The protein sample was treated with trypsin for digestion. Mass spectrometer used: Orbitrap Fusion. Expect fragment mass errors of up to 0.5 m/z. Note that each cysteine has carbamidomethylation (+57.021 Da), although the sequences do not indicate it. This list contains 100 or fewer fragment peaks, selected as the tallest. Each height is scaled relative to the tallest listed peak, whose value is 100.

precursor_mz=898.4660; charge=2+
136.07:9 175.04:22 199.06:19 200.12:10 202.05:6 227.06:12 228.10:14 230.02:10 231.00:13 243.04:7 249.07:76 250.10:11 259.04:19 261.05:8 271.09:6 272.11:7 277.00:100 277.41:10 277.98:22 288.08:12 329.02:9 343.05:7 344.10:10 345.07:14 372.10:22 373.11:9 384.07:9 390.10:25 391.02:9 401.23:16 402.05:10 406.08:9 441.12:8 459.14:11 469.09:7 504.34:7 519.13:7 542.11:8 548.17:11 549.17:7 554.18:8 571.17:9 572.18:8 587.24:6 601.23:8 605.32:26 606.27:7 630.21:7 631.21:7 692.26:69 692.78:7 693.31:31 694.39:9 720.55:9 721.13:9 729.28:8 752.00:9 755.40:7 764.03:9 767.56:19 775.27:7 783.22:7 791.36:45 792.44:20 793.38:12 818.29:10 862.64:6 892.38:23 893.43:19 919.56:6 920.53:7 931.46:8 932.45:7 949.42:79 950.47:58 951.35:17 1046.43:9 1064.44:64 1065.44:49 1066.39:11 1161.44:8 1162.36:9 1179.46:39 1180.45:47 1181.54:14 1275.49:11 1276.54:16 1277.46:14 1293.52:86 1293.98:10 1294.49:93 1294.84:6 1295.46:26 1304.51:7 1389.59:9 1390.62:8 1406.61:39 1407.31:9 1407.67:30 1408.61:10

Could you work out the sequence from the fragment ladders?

The precursor ion (m/z 898.4660, charge 2+) has a neutral mass of 1794.917 Da.

y ions in order from the C-terminus, measured from water plus a proton (19.018):
y1 175.04: +156.02 = R
y2 288.08: +113.04 = L/I
y3 401.23: +113.15 = L/I
y4 548.17: +146.94 = F
y5 605.32: +57.15 = G
y6 692.26: +86.94 = S
y7 791.36: +99.10 = V
y8 892.38: +101.02 = T
y9 949.42: +57.04 = G
y10 1064.44: +115.02 = D
y11 1179.46: +115.02 = D
y12 1293.52: +114.06 = N
y13 1406.61: +113.09 = L/I
Difference between MH+ and the last y ion: 389.31 = a gap, not read here

b ions in order from the N-terminus, measured from a proton (1.007):
b2 277.00: +275.99 = a gap, perhaps E + F, or E + M(+15.99), or L/I + Y
b3 390.10: +113.10 = L/I

What the steps support is (275.99 Da)LLNDDGTVSGFLLR; they leave the rest open. L = Leu or Ile.

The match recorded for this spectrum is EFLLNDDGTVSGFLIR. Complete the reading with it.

The gap of 275.99 is EF, calculated 276.111.
The peptide's calculated mass is 1794.915 Da.

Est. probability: 0.99
Labelled peaks: 277.00 [b2]; 1293.52 [y12]; 949.42 [y9]; 249.07 [a2]; 692.26 [y6]; 1064.44 [y10]; 950.47 [y9 iso1]; 1065.44 [y10 iso1]; 791.36 [y7]; 1179.46 [y11]; 1406.61 [y13]; 605.32 [y5]; 390.10 [b3]; 892.38 [y8]; 175.04 [y1]; 372.10 [b3-H2O]; 792.44 [y7 iso1]; 259.04 [b2-H2O]; 1276.54 [y12-NH3]; 401.23 [y3]; 1277.46 [y12-NH3 iso1]; 288.08 [y2]; 548.17 [y4]; 1275.49 [y12-H2O]; 1389.59 [y13-NH3]; 391.02 [b3 iso1]; 1046.43 [y10-H2O]; 1390.62 [y13-NH3 iso1]; 1161.44 [y11-H2O]; 931.46 [y9-H2O]; 606.27 [y5 iso1]; 271.09 [y2-NH3]; 587.24 [y5-H2O]